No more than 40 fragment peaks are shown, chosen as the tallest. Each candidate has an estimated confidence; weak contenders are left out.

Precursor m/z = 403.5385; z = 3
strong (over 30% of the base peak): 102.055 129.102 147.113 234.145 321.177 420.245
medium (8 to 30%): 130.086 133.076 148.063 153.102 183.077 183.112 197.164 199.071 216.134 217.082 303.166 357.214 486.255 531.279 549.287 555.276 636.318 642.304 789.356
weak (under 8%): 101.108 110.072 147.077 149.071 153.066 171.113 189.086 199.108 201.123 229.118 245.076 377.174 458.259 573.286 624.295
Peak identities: 101.11 = a1, 102.06 = immonium E, 129.10 = y1-H2O, 130.09 = y1-NH3, 147.11 = y1, 189.09 = internal-ES-CO, 199.07 = internal-ES-H2O, 201.12 = internal-ID-CO, 216.13 = y2-H2O, 217.08 = internal-ES, 229.12 = internal-ID, 234.15 = y2, 245.08 = internal-DE, 303.17 = y3-H2O, 321.18 = y3, 357.21 = b3, 420.25 = y4, 458.26 = a4, 486.26 = b4, 531.28 = y5-H2O, 549.29 = y5, 555.28 = b5-H2O, 573.29 = b5, 636.32 = y6, 642.30 = b6-H2O, 789.36 = b7
Interpretation: KIDESSEVSSK, probability 99%
Formula: C49H85N13O22
Error: +0.4 ppm
Backbone bonds with an ion: 8 of 10
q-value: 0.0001
Species: Danio rerio

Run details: The sample derives from Danio rerio. The digest was prepared with trypsin. Spectra were acquired on Q Exactive. Charge deconvolution was applied to those fragments whose charge was readable.